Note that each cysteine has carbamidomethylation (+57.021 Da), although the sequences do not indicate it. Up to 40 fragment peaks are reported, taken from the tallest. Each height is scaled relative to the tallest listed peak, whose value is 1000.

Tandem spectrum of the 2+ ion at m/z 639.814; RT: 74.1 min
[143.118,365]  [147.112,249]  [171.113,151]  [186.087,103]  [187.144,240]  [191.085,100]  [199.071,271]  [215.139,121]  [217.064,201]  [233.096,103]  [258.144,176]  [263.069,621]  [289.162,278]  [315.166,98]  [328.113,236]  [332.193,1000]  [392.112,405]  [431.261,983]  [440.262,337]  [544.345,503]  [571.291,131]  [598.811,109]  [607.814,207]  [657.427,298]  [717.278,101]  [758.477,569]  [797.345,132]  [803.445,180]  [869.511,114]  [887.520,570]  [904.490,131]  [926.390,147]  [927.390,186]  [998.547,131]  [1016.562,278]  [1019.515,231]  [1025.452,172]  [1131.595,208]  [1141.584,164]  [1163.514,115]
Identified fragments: y1 at 147.112; y3 at 332.193; y4 at 431.261; y5 at 544.345; y6 at 657.427; y7 at 758.477; y8 at 887.520; y9 at 1016.562; y10 at 1131.595; b2 at 263.069; b3 at 392.112; y2-NH3 at 258.144; y3-NH3 at 315.166; y8-H2O at 869.511; y9-H2O at 998.547; b2-CH4SO at 199.071; b3-CH4SO at 328.113; b6-H2O at 717.278; prec-CH4SO^2+ at 607.814; int GQ at 186.087; int TL-CO at 187.144; int TL at 215.139
Best hit: M(ox)DEETLIVGQK (99%)
Chemical formula: C53H91N13O21S | Calculated monoisotopic mass: 1277.6173 Da | Explained intensity: 70% | Bond coverage: 9 of 10 | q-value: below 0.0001 | Protein match: Cytochrome c domain-containing protein (B9G79_10820, A0A1Z3N971) | Protein positions: 96-106 | Observed mass: 1277.613 Da | Stretches of unproven order: G9-Q10

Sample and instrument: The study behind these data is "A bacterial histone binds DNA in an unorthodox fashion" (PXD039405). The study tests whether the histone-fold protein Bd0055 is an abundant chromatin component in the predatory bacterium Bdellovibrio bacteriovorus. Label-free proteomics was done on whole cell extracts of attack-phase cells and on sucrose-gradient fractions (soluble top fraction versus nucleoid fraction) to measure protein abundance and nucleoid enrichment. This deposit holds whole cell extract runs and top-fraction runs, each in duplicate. Experimental condition: organism: Bdellovibrio bacteriovorus; material: cells; extract: whole cell extract; method: Q Exactive, HCD, 120 min gradient. The protease used was trypsin. Fragmentation method: HCD.